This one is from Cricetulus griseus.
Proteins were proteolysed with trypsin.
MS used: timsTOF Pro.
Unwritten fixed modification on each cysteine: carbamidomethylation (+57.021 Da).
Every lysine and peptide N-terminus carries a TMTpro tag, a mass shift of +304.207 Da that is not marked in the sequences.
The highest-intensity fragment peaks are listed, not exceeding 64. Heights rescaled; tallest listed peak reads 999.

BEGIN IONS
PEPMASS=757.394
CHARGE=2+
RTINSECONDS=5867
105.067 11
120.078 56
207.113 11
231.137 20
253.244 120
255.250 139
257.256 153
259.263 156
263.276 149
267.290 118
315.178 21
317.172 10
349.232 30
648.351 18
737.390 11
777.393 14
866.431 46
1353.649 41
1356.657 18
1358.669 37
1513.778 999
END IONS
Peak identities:
1513.778	prec
120.078	immonium F
866.431	y7
648.351	b3
777.393	b4
737.390	y6
Shortlist:
1. EVDELSQSFR [about even, 60%]